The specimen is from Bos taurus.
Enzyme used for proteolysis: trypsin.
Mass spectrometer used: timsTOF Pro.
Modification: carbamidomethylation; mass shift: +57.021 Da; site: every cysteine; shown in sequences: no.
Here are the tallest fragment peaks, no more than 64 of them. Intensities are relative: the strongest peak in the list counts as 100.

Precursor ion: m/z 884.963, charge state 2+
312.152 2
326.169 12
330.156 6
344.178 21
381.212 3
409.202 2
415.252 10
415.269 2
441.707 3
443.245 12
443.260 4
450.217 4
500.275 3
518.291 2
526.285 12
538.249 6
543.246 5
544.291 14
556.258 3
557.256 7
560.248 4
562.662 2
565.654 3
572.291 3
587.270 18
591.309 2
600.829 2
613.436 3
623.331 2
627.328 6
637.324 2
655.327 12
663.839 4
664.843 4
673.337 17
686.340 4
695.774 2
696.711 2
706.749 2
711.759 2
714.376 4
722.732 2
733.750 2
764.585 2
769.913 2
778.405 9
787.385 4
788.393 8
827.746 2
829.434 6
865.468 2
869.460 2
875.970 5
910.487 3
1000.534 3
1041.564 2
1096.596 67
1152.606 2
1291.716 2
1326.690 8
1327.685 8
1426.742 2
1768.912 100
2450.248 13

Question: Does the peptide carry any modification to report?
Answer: Nope.

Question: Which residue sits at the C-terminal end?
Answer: Lysine, symbol K.

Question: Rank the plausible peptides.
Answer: LTEVTEPVLTVHSESK
Confidence in the match: 0.99

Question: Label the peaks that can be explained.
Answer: 326.169 b3-H2O, 344.178 b3, 415.252 a4, 443.245 b4, 450.217 y4, 500.275 y9 2+, 526.285 b5-H2O, 544.291 b5, 587.270 y5, 655.327 b6-H2O, 663.839 y12 2+, 673.337 b6, 686.340 y6, 787.385 y7, 869.460 b8, 875.970 parent-H2O 2+, 1096.596 y10, 1326.690 y12, 1327.685 y12 isotope, 1768.912 parent

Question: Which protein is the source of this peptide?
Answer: Pinin (PNN, Q3SYT5), residues 542 to 557.

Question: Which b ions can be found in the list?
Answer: b3, b4, b5, b6 and b8.

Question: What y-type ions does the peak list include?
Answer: y4, y5, y6, y7, y9, y10 and y12.